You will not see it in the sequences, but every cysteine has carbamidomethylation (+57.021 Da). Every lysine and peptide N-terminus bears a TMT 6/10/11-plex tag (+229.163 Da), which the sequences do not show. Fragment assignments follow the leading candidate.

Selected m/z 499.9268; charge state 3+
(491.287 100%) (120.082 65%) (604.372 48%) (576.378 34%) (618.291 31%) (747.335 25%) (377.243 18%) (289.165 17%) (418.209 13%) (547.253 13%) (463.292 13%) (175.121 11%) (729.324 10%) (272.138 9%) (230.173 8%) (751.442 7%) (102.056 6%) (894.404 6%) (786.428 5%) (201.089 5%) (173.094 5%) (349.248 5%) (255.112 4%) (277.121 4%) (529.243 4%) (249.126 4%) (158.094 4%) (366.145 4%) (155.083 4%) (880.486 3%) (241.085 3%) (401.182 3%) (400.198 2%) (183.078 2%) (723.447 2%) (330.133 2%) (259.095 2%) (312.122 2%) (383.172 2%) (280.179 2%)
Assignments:
y1: 175.121
y2: 289.165
y3: 418.209
y4: 547.253
y5: 618.291
y6: 747.335
y7: 894.404
b1: 377.243
b2: 491.287
b3: 604.372
b4: 751.442
b5: 880.486
y1-NH3: 158.094
y2-NH3: 272.138
y3-H2O: 400.198
y3-NH3: 401.182
y4-H2O: 529.243
y6-H2O: 729.324
a1: 349.248
a2: 463.292
a3: 576.378
a4: 723.447
int(EA-CO): 173.094
int(EA-H2O): 183.078
int(EA): 201.089
int(EE-H2O): 241.085
int(FE-CO): 249.126
int(EE): 259.095
int(FE): 277.121
int(EAE-H2O): 312.122
int(EAE): 330.133
imm(E): 102.056
imm(F): 120.082
tag ion: 230.173
Shortlist:
1) FNIFEAEENR (confidence 0.99)
Molecular formula: C64[13C]4H101N16[15N]O21 | Monoisotopic mass: 1496.7462 Da | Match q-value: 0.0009 | Protein's organism: Desulfitobacterium hafniense | Order not fixed by the main ion series: none

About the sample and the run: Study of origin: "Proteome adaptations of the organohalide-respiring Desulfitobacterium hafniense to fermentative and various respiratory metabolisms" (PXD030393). This one is from Desulfitobacterium hafniense DCB-2. Cell pellets sonicated, SDS-solubilised, FASP digestion with Lys-C/trypsin, TMT10plex labelling, pooled, OFF-Gel fractionation into 12 fractions; nano RP C18 LC on Orbitrap Fusion Lumos, top-speed DDA with HCD. For digestion, trypsin was used. MS/MS on Orbitrap Fusion Lumos, fragmentation by HCD.